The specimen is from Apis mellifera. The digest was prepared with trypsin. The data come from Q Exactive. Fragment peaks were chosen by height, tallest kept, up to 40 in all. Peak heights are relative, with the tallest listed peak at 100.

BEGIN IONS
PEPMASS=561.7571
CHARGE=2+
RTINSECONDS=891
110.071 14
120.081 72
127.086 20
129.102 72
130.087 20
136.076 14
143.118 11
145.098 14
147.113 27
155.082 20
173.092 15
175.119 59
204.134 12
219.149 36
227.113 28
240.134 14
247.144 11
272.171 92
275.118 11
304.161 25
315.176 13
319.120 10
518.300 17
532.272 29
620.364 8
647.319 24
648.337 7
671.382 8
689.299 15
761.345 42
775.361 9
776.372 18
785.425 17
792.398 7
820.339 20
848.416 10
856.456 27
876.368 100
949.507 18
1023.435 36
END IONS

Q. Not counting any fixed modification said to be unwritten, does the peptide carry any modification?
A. No, nothing to report.

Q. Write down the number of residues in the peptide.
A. Peptide length = 9 residues.

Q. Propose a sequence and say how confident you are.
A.
* VFDNDVEER (confidence 0.99)

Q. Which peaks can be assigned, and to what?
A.
y1 175.119
y2 304.161
y4 532.272
y6 761.345
y7 876.368
y8 1023.435
b2 247.144
a2 219.149
imm(F) 120.081

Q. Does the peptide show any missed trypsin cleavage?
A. No site was missed.

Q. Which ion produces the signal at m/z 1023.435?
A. The peak at m/z 1023.435 comes from y8, that is, the last 8 residues (FDNDVEER), charge 1+.

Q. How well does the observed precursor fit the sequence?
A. Compared with the calculated m/z (561.7567), the error amounts to +0.6 ppm.